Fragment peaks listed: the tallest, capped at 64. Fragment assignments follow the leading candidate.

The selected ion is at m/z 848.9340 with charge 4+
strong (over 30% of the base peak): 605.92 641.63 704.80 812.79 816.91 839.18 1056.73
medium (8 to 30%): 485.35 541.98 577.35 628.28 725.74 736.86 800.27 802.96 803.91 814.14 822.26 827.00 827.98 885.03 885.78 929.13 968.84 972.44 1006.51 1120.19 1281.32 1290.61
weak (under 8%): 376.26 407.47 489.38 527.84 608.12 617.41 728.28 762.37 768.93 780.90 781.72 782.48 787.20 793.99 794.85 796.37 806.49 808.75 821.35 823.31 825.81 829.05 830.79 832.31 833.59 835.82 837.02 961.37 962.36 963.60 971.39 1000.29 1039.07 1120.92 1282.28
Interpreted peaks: none
Best candidate: none found

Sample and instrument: Species of origin: Homo sapiens. Sample details: run type: fraction series; material: hiPSC-derived pancreatic endocrine cells and adult pancreatic islets (mixed in TMT pool); extract: basic pH reversed-phase peptide fraction. Proteins were proteolysed with trypsin. For these measurements the instrument was Orbitrap Fusion and fragmentation was done by CID. Low-resolution MS/MS; allow 0.5 m/z on fragment masses.